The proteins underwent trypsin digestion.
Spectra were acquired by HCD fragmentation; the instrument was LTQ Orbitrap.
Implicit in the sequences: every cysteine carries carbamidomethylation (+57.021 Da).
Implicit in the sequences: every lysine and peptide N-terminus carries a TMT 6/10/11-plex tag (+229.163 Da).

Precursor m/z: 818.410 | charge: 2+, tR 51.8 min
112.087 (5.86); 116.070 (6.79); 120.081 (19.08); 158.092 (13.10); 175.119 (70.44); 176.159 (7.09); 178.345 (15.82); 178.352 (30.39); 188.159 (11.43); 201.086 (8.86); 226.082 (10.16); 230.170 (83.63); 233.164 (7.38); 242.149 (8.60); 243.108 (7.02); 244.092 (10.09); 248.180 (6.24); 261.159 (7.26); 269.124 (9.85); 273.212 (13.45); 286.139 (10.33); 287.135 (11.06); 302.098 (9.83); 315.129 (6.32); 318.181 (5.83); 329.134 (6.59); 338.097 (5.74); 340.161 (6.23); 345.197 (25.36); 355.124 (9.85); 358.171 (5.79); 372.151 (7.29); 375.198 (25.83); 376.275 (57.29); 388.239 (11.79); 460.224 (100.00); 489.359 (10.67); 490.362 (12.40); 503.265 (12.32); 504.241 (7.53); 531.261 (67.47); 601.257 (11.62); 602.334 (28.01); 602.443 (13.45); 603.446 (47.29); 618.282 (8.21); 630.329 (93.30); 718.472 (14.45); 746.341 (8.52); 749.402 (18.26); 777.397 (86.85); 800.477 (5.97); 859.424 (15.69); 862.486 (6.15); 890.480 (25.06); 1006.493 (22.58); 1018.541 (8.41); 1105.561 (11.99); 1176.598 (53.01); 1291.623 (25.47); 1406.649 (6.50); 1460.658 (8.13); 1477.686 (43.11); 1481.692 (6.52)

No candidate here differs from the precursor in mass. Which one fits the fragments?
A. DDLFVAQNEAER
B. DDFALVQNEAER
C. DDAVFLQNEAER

Select C (DDAVFLQNEAER). How many b and y ions match? 11 for A, 11 for B and 17 for C.

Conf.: 0.99
Ion assignments: 112.087 R-NH3 immonium, 120.081 F immonium, 158.092 y1-NH3+, 175.119 y1+, 201.086 internal-EA, 226.082 internal-NE-H2O, 230.170 cleaved tag, 233.164 internal-FL-CO, 242.149 internal-LQ, 243.108 internal-QN, 244.092 internal-NE, 261.159 internal-FL, 286.139 internal-DAV, 287.135 y2-NH3+, 315.129 internal-NEA, 318.181 internal-AVF, 345.197 b1+, 358.171 y3-NH3+, 372.151 internal-QNE, 375.198 y3+, 460.224 b2+, 503.265 a3+, 504.241 y4+, 531.261 b3+, 601.257 y5-NH3+, 602.334 a4+, 618.282 y5+, 630.329 b4+, 746.341 y6+, 749.402 a5+, 777.397 b5+, 859.424 y7+, 862.486 a6+, 890.480 b6+, 1006.493 y8+, 1018.541 b7+, 1105.561 y9+, 1176.598 y10+, 1291.623 y11+